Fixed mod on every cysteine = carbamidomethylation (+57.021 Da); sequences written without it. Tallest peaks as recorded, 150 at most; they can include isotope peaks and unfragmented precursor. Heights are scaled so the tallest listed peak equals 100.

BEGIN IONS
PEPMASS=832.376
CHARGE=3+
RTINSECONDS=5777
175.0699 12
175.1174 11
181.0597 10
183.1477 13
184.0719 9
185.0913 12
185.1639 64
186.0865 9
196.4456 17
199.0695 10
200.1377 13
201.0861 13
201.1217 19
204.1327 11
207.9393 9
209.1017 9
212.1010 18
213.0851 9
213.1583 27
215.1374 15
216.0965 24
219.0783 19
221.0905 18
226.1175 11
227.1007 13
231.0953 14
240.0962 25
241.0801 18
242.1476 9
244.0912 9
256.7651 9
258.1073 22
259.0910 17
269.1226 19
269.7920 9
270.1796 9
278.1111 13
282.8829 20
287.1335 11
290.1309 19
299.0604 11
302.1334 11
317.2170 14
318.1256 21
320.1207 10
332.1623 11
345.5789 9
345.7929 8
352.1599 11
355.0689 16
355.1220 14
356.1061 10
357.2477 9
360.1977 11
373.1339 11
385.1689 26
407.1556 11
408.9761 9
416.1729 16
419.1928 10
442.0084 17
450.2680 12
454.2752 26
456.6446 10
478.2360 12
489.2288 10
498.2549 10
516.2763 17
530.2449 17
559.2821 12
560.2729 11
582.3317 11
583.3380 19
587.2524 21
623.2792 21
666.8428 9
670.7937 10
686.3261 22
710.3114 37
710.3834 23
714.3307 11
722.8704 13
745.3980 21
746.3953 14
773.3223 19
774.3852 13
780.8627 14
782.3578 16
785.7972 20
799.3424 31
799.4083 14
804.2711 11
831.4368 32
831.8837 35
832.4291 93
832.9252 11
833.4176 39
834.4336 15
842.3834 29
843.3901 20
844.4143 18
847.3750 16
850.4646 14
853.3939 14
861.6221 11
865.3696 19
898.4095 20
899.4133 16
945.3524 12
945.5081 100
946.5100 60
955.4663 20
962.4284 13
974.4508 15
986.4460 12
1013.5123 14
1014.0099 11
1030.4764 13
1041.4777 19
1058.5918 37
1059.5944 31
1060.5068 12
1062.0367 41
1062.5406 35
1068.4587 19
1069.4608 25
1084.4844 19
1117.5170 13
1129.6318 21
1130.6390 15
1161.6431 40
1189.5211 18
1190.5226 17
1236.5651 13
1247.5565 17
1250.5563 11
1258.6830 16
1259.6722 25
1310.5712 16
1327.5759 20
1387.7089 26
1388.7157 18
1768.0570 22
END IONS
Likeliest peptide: ASQEDQDGNYEEAILSYQHAVK
Certainty: 0.90
Modified residues: none
Intensity explained: 18%
From protein: vesicle-fusing ATPase (VPS4B, A0A671YY05)
Protein's organism: Sparus aurata
Neutral mass: 2494.106 Da
Ion assignments: 269.1226 (b3-H2O), 287.1335 (b3), 317.2170 (y3), 416.1729 (b4), 454.2752 (y4), 582.3317 (y5), 745.3980 (y6), 746.3953 (y6 13C), 945.3524 (b9), 945.5081 (y8), 946.5100 (y8 13C), 974.4508 (y17-NH3(2+)), 1058.5918 (y9), 1059.5944 (y9 13C), 1129.6318 (y10), 1130.6390 (y10 13C), 1258.6830 (y11), 1387.7089 (y12), 1388.7157 (y12 13C)
Likely co-fragmented peptide: YGGPPPESAHSGAQPTIGTEIFVGK (3+), giving 204.1327 (y2), 221.0905 (b2), 278.1111 (b3), 450.2680 (y4), 850.4646 (y8), 1161.6431 (y11)

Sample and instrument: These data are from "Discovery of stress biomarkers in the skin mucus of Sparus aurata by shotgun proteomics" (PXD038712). Sampled organism(s): Sparus aurata. The sample: material: skin mucus; treatment: hypoxia. Proteins were cut into peptides with trypsin. Spectrometer: Q Exactive.